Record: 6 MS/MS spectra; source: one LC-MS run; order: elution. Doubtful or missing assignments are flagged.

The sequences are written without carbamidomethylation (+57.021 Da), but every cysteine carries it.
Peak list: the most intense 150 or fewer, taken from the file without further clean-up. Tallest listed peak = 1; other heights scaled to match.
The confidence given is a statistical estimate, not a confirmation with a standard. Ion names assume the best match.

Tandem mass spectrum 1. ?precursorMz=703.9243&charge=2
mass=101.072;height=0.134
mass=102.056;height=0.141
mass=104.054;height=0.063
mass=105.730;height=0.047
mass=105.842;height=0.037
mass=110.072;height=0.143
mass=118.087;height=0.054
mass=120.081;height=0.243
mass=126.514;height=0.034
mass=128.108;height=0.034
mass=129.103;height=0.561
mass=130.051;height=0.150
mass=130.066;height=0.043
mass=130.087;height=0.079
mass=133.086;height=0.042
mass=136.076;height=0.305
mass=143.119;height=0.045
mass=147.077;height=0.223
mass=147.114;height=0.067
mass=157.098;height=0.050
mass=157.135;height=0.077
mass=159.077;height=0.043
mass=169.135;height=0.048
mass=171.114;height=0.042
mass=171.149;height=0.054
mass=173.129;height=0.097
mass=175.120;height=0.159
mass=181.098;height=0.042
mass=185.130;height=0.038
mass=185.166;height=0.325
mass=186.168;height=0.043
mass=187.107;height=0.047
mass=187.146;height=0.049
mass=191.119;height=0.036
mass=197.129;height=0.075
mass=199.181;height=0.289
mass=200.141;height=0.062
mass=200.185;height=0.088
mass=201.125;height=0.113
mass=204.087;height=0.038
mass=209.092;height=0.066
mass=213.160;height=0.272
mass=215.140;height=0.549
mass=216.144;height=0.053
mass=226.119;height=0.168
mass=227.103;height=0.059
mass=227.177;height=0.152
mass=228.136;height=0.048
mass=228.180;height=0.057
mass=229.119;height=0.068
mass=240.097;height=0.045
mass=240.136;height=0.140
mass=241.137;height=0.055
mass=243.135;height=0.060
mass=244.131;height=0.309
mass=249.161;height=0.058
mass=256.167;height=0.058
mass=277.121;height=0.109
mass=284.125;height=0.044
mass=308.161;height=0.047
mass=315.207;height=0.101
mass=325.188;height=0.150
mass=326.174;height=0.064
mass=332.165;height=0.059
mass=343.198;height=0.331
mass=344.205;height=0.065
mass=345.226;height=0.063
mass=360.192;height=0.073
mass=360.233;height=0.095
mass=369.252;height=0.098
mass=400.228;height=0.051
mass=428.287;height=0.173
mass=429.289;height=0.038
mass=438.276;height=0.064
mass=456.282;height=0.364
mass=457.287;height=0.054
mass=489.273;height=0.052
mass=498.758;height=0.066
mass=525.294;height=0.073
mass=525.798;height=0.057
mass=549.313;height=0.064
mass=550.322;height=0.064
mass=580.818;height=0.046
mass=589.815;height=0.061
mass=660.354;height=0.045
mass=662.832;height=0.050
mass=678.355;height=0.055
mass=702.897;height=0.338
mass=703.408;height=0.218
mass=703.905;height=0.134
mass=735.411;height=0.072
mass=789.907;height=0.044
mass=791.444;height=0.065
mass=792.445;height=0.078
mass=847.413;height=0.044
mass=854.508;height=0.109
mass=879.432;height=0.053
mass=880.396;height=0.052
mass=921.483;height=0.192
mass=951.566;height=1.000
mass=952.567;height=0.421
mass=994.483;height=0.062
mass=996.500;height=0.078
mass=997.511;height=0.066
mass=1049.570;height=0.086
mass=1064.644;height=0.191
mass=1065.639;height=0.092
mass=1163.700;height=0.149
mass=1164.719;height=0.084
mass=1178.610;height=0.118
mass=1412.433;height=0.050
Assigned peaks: 118.09 y1 | 854.51 y8 | 951.57 y9 | 1064.64 y10 | 1163.70 y11 | 244.13 b2 | 343.20 b3 | 456.28 b4 | 226.12 b2-H2O | 227.10 b2-NH3 | 325.19 b3-H2O | 326.17 b3-NH3 | 438.28 b4-H2O | 315.21 a3 | 428.29 a4 | 344.21 b3 13C | 429.29 a4 13C | 457.29 b4 13C | 952.57 y9 13C | 1065.64 y10 13C
Leading candidate: DKVIPVLRPGDVV, probability 80%

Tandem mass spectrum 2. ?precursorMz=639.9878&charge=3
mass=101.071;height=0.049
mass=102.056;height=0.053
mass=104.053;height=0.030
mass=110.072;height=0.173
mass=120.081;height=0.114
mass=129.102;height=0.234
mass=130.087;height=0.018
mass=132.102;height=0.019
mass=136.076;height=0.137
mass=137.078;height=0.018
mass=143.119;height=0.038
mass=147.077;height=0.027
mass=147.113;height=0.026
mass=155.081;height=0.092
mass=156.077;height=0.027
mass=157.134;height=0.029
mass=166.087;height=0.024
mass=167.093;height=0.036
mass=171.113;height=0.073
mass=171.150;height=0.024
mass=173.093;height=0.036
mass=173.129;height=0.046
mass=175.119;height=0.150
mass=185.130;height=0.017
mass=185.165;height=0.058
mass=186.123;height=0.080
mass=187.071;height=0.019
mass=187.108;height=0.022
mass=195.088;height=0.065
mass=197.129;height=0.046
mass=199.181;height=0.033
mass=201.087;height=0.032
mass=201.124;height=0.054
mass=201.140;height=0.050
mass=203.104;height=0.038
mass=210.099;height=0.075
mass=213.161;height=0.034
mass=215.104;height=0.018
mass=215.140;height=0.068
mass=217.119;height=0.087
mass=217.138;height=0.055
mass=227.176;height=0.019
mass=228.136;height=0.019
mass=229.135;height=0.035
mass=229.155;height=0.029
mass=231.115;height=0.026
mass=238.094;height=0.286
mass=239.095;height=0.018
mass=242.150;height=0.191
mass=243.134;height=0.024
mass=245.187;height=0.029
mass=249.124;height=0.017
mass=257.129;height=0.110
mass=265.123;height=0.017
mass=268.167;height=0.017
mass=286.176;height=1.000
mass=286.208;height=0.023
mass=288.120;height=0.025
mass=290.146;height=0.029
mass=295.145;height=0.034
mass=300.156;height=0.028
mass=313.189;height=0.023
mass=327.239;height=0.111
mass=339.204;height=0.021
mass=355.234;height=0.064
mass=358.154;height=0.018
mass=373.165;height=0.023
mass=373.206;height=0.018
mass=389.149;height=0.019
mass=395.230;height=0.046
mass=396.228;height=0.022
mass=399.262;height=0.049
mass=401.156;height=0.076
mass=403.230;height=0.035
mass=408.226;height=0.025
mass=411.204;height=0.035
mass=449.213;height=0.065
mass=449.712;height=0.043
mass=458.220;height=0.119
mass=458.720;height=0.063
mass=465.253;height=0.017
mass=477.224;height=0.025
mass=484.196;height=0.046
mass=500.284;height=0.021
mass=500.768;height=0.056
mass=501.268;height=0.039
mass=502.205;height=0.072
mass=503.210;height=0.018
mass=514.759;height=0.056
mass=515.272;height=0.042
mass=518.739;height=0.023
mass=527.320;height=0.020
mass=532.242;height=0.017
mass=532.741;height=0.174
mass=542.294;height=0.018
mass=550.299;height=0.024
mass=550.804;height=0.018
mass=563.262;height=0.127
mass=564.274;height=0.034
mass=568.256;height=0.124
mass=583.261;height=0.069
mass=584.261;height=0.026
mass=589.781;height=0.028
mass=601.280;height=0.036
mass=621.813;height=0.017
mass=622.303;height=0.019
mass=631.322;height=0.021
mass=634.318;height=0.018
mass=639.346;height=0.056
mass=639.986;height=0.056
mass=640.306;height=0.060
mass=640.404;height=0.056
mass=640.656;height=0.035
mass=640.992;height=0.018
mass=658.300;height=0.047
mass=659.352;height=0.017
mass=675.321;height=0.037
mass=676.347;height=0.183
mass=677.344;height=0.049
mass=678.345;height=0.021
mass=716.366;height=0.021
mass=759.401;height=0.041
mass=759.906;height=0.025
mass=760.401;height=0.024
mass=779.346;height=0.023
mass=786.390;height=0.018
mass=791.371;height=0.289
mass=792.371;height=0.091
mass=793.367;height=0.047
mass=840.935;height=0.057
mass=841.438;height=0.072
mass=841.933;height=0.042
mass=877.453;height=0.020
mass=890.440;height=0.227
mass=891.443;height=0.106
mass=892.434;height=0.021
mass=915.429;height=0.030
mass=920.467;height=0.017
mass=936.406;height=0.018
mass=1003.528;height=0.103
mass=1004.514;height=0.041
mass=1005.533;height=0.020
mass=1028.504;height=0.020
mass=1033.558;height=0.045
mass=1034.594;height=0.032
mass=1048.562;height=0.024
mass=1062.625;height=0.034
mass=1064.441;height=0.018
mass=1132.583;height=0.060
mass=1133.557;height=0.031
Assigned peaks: 175.12 y1 | 290.15 y2 | 403.23 y3 | 563.26 y4 | 676.35 y5 | 791.37 y6 | 890.44 y7 | 1003.53 y8 | 659.35 y11^2 | 759.40 y13^2 | 840.94 y14^2 | 238.09 b2 | 401.16 b3 | 502.21 b4 | 601.28 b5 | 658.30 b6 | 786.39 b7 | 915.43 b8 | 458.22 b8^2 | 514.76 b9^2 | 621.81 b11^2 | 484.20 b4-H2O | 583.26 b5-H2O | 449.21 b8-H2O^2 | 210.10 a2 | 373.17 a3 | 634.32 precursor-NH3^3 | 639.99 precursor^3 | 389.15 internal DLC | 102.06 imm E | 110.07 imm H | 136.08 imm Y | 137.08 imm Y 13C | 239.10 b2 13C | 449.71 b8-H2O^2 13C | 458.72 b8^2 13C | 503.21 b4 13C | 584.26 b5-H2O 13C | 677.34 y5 13C | 678.35 y5 13C2 | 759.91 y13^2 13C | 760.40 y13^2 13C2 | 792.37 y6 13C | 793.37 y6 13C2 | 841.44 y14^2 13C | 841.93 y14^2 13C2 | 891.44 y7 13C
Leading candidate: [Carbamyl]-GHYTVGKEIVDLCLDR, probability 85%
Mods: carbamylation on the N-terminus | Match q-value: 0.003 | Stretches of unproven order: G1-H2

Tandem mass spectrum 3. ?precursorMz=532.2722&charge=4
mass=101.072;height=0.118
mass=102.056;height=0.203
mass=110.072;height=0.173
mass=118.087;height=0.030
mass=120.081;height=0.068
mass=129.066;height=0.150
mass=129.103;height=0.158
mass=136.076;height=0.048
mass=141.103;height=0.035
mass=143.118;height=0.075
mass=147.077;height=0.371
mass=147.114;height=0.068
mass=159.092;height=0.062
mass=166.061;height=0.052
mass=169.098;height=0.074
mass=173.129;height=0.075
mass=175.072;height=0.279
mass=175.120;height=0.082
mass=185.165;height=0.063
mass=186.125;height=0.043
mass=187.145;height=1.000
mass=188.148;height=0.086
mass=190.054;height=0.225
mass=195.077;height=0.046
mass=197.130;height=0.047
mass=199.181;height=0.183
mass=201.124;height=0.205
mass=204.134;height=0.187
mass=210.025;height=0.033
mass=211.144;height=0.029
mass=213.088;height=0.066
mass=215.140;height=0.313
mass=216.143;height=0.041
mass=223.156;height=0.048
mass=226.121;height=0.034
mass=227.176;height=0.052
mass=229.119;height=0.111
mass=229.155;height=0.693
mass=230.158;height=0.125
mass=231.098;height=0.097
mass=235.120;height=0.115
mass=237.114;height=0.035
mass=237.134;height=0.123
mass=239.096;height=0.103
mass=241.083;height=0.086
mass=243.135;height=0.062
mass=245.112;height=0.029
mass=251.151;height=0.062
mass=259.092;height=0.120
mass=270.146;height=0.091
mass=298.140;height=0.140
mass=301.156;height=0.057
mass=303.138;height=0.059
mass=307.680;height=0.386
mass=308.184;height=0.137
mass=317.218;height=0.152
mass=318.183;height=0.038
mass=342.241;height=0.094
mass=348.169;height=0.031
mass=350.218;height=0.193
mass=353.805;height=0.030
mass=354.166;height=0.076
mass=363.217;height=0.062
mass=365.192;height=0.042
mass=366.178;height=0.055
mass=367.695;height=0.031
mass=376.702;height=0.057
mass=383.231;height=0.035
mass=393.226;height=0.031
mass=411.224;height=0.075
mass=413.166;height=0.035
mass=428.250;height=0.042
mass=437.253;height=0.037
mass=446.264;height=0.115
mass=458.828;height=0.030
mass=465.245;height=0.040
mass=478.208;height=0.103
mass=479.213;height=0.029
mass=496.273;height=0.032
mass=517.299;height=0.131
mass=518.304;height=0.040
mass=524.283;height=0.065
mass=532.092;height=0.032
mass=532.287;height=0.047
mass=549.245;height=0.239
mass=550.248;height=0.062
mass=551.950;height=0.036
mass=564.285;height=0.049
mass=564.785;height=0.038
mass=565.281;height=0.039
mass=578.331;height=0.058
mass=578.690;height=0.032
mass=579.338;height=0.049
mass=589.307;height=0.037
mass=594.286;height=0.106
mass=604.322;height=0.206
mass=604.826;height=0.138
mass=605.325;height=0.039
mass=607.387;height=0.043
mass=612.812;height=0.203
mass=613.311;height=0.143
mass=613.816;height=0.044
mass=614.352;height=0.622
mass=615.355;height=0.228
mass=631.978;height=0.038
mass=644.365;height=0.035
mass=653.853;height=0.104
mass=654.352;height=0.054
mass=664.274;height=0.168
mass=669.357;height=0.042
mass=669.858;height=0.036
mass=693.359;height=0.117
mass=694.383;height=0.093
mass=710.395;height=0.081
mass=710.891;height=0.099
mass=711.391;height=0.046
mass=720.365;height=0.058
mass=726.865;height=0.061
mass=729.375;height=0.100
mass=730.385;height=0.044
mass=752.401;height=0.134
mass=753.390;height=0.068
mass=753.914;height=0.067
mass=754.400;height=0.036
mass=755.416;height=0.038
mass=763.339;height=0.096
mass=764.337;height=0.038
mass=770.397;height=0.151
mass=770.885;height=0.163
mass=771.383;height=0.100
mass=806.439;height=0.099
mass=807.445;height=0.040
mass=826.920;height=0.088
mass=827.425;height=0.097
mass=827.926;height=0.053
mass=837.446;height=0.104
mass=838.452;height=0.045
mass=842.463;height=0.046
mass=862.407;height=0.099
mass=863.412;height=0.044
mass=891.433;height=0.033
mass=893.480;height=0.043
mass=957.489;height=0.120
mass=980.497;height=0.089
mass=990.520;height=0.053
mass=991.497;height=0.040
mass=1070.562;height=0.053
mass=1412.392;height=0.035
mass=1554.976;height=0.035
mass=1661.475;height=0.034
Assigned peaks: 175.12 y1 | 478.21 y4 | 549.25 y5 | 664.27 y6 | 763.34 y7 | 862.41 y8 | 990.52 y9 | 564.29 y10^2 | 612.81 y11^2 | 669.36 y12^2 | 726.87 y13^2 | 770.40 y14^2 | 826.92 y15^2 | 891.43 y16^2 | 215.14 b2 | 231.10 y4-NH3^2 | 197.13 b2-H2O | 980.50 b9-H2O | 187.15 a2 | 363.22 internal PHK | 102.06 imm E | 110.07 imm H | 188.15 a2 13C | 216.14 b2 13C | 479.21 y4 13C | 550.25 y5 13C | 564.79 y10^2 13C | 613.31 y11^2 13C | 613.82 y11^2 13C2 | 669.86 y12^2 13C | 764.34 y7 13C | 827.43 y15^2 13C | 827.93 y15^2 13C2 | 863.41 y8 13C
Leading candidate: TLEELSDLPHKVVDAGMDR as its M+1 isotope, probability 99%
Mods: none | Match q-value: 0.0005 | Stretches of unproven order: T1-L2, G16-D18

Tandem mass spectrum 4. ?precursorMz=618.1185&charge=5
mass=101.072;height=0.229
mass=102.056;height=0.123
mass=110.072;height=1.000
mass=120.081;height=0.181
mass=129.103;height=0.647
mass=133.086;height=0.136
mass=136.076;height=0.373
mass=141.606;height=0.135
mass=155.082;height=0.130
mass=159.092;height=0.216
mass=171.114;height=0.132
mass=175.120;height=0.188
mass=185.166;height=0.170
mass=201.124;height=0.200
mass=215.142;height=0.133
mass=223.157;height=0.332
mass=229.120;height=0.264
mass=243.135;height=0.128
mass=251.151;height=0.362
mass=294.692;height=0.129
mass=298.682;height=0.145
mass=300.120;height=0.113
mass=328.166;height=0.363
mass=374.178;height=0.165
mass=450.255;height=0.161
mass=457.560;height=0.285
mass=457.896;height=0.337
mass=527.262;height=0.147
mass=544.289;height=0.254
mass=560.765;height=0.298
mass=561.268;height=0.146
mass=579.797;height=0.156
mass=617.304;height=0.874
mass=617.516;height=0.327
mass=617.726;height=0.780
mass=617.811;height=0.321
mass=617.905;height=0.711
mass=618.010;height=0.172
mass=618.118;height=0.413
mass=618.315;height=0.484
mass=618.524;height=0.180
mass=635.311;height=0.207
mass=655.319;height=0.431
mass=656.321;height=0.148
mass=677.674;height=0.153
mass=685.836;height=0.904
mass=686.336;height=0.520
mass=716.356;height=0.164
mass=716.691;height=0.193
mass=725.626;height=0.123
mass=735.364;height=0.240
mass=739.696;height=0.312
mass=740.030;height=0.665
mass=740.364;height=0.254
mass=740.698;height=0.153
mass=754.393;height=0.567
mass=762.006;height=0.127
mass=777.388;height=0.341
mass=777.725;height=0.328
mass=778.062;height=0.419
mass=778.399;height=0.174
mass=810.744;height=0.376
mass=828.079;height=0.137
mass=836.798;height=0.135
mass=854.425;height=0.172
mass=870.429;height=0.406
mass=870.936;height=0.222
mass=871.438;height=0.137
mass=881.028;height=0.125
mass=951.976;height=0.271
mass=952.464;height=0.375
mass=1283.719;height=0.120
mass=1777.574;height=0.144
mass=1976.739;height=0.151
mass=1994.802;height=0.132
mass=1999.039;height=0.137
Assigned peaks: 175.12 y1 | 560.77 y9^2 | 374.18 y9^3 | 685.84 y11^2 | 457.56 y11^3 | 735.36 y12^2 | 870.43 y15^2 | 951.98 y16^2 | 677.67 y17^3 | 739.70 y19^3 | 777.39 y20^3 | 251.15 b2 | 527.26 b4 | 655.32 b5 | 328.17 b5^2 | 754.39 b6 | 223.16 a2 | 617.52 precursor^5 | 171.11 internal LG | 201.12 internal SI | 215.14 internal IE-CO | 243.14 internal IE | 101.07 imm Q | 102.06 imm E | 110.07 imm H | 120.08 imm F | 136.08 imm Y | 457.90 y11^3 13C | 561.27 y9^2 13C | 656.32 b5 13C | 686.34 y11^2 13C | 740.03 y19^3 13C | 740.36 y19^3 13C2 | 740.70 y19^3 13C3 | 777.73 y20^3 13C | 778.06 y20^3 13C2 | 778.40 y20^3 13C3 | 870.94 y15^2 13C | 871.44 y15^2 13C2
Leading candidate: HIEFQVLADKYGNVVHLGERDCSIQR as its M+3 isotope, probability 90%
Mods: only the fixed ones | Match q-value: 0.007 | Source protein: Biotin carboxylase (AXG93_669s1170, A0A176W9Z8) | Species: Marchantia polymorpha | Stretches of unproven order: H1-I2, E3-F4, A8-D9, G12-V14, H16-L17, G18-Q25

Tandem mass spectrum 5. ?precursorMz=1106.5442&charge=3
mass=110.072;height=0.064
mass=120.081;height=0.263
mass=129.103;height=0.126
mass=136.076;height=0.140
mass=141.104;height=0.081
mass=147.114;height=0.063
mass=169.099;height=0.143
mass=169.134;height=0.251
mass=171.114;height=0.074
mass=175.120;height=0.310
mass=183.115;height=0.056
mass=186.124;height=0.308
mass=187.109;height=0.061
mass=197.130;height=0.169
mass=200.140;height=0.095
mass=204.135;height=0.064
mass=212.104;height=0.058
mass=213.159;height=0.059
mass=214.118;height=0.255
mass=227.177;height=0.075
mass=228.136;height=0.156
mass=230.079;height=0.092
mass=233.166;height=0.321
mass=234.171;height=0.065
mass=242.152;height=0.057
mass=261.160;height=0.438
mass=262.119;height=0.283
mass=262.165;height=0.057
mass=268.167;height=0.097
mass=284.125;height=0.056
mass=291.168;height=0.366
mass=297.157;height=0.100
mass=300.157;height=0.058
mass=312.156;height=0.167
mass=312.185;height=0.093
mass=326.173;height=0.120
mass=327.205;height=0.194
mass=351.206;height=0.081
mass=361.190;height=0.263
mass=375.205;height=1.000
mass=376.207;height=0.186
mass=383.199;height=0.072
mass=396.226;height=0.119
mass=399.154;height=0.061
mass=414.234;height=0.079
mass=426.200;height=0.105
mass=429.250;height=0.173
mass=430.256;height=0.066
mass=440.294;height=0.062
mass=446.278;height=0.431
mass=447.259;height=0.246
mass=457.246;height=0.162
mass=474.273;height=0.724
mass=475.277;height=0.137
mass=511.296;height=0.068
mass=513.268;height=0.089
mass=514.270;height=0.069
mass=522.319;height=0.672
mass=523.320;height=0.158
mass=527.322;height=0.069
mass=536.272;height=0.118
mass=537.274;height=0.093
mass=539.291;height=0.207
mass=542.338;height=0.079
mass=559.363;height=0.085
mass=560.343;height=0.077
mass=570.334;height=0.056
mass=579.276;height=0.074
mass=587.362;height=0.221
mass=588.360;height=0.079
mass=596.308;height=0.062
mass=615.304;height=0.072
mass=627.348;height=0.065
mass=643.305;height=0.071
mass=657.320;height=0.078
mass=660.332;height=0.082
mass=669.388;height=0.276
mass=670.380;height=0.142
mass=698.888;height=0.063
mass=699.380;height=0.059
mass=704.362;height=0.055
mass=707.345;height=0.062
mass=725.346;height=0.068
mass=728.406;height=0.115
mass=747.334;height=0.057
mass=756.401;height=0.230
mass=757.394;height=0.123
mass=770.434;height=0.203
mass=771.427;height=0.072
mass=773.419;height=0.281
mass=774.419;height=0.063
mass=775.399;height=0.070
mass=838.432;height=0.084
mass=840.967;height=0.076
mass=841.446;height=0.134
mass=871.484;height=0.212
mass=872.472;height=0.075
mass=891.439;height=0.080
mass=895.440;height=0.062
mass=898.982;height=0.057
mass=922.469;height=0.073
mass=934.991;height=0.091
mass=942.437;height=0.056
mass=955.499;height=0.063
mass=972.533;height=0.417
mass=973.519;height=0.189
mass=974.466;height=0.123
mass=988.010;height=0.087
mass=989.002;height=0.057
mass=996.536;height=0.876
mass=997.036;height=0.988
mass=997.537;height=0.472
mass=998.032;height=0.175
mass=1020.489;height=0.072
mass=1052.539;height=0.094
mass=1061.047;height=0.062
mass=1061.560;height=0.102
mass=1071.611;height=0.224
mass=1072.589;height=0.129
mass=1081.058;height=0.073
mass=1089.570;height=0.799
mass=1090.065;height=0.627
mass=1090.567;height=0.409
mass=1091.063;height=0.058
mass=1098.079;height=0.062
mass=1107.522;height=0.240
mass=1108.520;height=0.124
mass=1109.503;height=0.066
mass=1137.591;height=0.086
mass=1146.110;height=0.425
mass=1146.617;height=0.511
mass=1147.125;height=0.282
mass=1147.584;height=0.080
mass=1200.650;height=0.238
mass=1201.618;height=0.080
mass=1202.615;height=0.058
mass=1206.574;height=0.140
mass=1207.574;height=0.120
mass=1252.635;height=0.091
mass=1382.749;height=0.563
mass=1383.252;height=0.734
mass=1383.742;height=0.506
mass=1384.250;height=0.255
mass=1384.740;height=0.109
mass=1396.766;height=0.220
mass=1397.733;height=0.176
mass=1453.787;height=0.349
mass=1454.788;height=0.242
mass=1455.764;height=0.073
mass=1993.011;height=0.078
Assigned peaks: 147.11 y1 | 204.14 y2 | 291.17 y3 | 447.26 y5 | 560.34 y6 | 891.44 y9 | 1020.49 y10 | 228.14 b2 | 414.23 b4 | 527.32 b5 | 974.47 b9 | 129.10 y1-H2O | 186.12 y2-H2O | 187.11 y2-NH3 | 429.25 y5-H2O | 542.34 y6-H2O | 297.16 b3-H2O | 396.23 b4-H2O | 200.14 a2 | 430.26 y5-H2O 13C
Leading candidate: NLSVLTCADPLETPVATAAN[Deamidated]AVSEDTDIGVSGK as its M+1 isotope, probability 80%; else NLSVLTCADPLETPVATAANAVSEDTDIGVSGK as its M+2 isotope, probability 10%
Either deamidation, or the instrument picked a heavier isotope.

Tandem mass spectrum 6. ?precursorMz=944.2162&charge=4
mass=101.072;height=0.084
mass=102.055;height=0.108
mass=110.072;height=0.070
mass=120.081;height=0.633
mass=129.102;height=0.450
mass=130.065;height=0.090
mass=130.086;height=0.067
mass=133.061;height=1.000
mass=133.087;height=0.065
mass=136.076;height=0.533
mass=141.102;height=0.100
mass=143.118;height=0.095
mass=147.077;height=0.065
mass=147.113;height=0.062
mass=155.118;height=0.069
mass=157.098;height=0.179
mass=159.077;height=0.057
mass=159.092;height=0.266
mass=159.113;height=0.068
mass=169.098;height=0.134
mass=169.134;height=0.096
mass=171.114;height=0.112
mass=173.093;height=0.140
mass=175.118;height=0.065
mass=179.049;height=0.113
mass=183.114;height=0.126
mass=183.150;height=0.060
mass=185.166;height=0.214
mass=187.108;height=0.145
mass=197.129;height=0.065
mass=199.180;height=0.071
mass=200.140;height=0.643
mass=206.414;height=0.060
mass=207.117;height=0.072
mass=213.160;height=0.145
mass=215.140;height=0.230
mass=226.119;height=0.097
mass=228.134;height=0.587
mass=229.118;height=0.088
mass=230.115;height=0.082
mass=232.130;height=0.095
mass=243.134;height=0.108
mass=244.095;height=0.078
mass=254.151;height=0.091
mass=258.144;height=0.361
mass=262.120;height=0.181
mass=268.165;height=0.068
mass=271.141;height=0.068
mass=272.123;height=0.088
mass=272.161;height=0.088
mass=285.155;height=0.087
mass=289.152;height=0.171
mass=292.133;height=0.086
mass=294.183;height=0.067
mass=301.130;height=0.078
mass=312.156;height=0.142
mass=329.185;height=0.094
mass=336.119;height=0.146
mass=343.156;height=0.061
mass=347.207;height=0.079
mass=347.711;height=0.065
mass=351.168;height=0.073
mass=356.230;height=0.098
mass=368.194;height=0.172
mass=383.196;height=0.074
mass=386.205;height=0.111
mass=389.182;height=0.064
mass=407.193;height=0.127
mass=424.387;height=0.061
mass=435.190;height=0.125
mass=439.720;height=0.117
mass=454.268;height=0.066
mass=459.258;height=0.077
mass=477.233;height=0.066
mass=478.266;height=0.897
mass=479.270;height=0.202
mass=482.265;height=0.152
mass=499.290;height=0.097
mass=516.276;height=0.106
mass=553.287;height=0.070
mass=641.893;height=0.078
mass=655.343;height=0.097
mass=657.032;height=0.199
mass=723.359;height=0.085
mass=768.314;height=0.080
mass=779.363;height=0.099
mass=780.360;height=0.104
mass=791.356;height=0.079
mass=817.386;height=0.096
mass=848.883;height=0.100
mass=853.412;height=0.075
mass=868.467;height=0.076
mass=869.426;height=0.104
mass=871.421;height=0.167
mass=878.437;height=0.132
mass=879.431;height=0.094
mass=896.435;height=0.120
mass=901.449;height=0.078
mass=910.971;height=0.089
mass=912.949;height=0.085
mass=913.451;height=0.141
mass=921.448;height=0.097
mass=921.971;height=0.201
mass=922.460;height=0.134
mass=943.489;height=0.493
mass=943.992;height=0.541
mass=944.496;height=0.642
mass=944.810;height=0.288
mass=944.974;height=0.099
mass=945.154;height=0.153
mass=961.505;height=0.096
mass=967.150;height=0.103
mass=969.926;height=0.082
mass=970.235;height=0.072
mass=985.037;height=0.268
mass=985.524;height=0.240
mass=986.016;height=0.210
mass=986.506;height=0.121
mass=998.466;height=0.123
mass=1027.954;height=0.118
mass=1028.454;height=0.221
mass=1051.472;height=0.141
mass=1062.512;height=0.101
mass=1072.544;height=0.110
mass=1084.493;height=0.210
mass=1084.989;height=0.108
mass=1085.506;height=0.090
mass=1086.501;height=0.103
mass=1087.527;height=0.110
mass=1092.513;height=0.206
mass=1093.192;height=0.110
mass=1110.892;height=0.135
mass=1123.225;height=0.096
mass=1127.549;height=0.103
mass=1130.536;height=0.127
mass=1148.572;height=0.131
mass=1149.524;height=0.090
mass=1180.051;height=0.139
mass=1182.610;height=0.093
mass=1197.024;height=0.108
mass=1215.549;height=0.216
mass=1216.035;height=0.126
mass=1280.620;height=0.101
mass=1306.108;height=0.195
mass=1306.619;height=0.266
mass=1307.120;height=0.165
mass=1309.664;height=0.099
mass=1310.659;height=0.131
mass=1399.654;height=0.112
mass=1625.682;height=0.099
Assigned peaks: 147.11 y1 | 294.18 y2 | 478.27 y4 | 869.43 y7 | 998.47 y8 | 896.44 y14^2 | 1130.54 y18^2 | 1180.05 y19^2 | 871.42 y22^3 | 228.13 b2 | 329.19 b3 | 386.21 b4 | 499.29 b5 | 129.10 y1-H2O | 130.09 y1-NH3 | 312.16 b3-NH3 | 368.19 b4-H2O | 482.27 b5-NH3 | 200.14 a2 | 254.15 internal PGV | 272.16 internal LTG | 102.06 imm E | 110.07 imm H | 120.08 imm F | 136.08 imm Y | 159.09 imm W | 479.27 y4 13C
Leading candidate: NLTGIWNFTNPGVVSHN[Deamidated]EILEM[Oxidation]YKEYIDPSFK as its M+1 isotope, probability 45%; else NLTGIWNFTNPGVVSHNEILEM[Oxidation]YKEYIDPSFK as its M+2 isotope, probability 40%
Either deamidation, or the instrument picked a heavier isotope.
Source protein: RmlD-like substrate binding domain-containing protein (AXG93_891s1020, A0A176VK98) | Species: Marchantia polymorpha

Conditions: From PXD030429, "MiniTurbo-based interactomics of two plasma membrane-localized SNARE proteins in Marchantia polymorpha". The sample under study is from Marchantia polymorpha. Streptavidin or Myc-Trap pulldown, on-bead trypsin digestion, stage-tip desalting; nanoLC C18 (EASY-nLC) coupled to Q Exactive (Plus), DDA Top10/Top15 HCD. The digesting enzyme was trypsin. The spectra come from Q Exactive, and fragmentation was by HCD.